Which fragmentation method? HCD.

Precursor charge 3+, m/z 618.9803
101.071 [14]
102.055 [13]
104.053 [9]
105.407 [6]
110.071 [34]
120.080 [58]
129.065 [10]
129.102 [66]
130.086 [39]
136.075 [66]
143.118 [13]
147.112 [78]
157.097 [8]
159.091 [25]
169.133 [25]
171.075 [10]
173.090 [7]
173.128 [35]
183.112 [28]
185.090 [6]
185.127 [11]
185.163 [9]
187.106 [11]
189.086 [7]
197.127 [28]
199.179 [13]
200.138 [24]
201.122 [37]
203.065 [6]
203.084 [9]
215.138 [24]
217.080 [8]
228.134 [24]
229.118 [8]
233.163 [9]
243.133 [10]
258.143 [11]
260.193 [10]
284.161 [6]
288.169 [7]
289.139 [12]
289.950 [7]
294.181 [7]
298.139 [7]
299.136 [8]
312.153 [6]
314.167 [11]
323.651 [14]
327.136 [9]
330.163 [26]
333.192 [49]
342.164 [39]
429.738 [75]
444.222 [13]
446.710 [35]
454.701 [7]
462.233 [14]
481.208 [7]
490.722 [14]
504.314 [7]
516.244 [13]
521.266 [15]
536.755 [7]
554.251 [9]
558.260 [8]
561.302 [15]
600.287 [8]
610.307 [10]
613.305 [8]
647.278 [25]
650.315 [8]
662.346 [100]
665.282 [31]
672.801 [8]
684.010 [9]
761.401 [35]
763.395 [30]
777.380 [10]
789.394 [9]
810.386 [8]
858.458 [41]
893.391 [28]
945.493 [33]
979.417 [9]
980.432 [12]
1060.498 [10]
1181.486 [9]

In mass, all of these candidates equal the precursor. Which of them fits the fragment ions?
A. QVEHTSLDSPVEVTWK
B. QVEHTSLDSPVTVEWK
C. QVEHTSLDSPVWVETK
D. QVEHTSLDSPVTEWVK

B fits best.

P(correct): 0.99
Peak assignments: 662.346 = y5; 147.112 = y1; 429.738 = y7^2+; 129.102 = y1-H2O; 333.192 = y2; 858.458 = y7; 130.086 = y1-NH3; 201.122 = SL internal; 446.710 = b8-H2O^2+; 173.128 = SL-CO internal; 110.071 = immonium H; 945.493 = y8; 665.282 = b6-NH3; 893.391 = b8-NH3; 183.112 = SL-H2O internal; 197.127 = PV internal; 330.163 = TVE internal; 169.133 = PV-CO internal; 159.091 = immonium W; 228.134 = b2; 200.138 = a2; 561.302 = y4; 101.071 = a1; 490.722 = b9-NH3^2+; 462.233 = y3; 102.055 = immonium E; 516.244 = TVEW internal; 444.222 = y3-H2O; 980.432 = b9-NH3; 289.139 = b5-H2O^2+; 777.380 = b7-H2O; 171.075 = TS-H2O internal; 613.305 = p-NH3^3+; 229.118 = VE internal; 157.097 = SP-CO internal; 189.086 = TS internal; 284.161 = SPV internal; 203.065 = DS internal; 312.153 = TVE-H2O internal; 185.090 = SP internal